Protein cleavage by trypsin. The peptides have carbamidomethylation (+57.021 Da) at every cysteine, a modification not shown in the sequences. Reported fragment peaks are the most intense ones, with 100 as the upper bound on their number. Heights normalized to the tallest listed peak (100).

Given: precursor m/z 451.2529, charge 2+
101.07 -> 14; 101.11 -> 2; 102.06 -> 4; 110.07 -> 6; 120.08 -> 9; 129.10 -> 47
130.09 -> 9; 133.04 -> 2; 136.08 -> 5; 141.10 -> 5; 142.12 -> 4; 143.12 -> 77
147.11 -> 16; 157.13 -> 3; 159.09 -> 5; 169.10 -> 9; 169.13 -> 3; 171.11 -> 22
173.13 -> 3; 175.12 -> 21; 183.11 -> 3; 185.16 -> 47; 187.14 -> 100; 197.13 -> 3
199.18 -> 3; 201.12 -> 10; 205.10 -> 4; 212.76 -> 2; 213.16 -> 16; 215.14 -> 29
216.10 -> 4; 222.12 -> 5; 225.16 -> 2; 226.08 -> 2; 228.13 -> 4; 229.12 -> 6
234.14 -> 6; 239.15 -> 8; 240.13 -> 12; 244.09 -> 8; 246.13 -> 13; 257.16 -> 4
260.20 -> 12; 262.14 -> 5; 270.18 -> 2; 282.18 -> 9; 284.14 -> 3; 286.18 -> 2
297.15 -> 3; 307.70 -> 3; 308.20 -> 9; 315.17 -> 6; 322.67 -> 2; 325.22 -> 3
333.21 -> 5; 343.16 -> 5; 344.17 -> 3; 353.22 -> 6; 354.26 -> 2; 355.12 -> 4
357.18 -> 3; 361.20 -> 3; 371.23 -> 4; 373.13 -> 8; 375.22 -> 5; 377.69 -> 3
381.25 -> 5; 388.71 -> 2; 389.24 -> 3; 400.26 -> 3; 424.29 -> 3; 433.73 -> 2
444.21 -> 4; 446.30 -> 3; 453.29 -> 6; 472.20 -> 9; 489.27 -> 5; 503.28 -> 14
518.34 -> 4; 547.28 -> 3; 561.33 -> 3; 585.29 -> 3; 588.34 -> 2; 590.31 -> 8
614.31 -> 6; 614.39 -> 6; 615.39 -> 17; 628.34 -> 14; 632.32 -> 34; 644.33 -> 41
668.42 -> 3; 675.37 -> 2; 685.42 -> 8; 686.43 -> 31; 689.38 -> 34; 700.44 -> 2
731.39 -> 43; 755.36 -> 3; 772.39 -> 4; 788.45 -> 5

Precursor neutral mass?
Taking the proton mass 1.00728 off the m/z and then multiplying by 2 gives 900.491 Da.

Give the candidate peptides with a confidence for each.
{"GLVENELK": "99%"}

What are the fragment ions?
147.11 (y1), 260.20 (y2), 389.24 (y3), 503.28 (y4), 632.32 (y5), 731.39 (y6), 171.11 (b2), 270.18 (b3), 129.10 (y1-H2O), 130.09 (y1-NH3), 371.23 (y3-H2O), 614.31 (y5-H2O), 143.12 (a2), 343.16 (int(VEN)), 355.12 (int(ENE-H2O)), 357.18 (int(NEL)), 373.13 (int(ENE)), 101.11 (K immonium), 102.06 (E immonium)
Probably co-isolated: TIAPALVSK, charge 2, m/z 450.28; its peaks: 215.14 (b2), 234.14 (y2), 286.18 (b3), 333.21 (y3), 446.30 (y4), 614.39 (y6), 685.42 (y7)